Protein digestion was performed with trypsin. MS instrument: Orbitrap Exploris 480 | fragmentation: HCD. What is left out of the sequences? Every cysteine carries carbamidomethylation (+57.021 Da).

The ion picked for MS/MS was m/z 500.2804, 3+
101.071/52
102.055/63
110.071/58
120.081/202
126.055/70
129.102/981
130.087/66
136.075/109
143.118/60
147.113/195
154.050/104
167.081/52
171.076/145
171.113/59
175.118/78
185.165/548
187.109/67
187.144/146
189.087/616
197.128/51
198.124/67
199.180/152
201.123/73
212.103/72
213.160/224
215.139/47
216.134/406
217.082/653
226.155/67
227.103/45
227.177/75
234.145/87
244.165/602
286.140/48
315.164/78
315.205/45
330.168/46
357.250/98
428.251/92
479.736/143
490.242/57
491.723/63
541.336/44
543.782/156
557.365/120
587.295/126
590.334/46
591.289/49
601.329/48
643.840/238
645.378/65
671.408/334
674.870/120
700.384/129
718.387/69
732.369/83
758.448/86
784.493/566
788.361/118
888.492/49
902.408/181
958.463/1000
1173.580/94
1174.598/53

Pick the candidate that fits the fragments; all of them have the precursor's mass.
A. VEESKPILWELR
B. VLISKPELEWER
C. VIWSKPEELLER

VLISKPELEWER, choice B. A count of matched b and y ions gives 2 for A, 11 for B and 4 for C.

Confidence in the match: 99%
Fragment matches:
E immonium: 102.055
y1: 175.118
a2: 185.165
b2: 213.160
y7^2: 479.736
y3: 490.242
y8^2: 543.782
y9^2: 587.295
y10^2: 643.840
y11^2: 700.384
y5: 732.369
y7: 958.463
y9: 1173.580
Apparently also in the isolation window: SELNSLLPK/2 at m/z 500.79, with y1 147.113, b2 217.082, y2 244.165, b3 330.168, y3 357.250, y5 557.365, y6 671.408, y7 784.493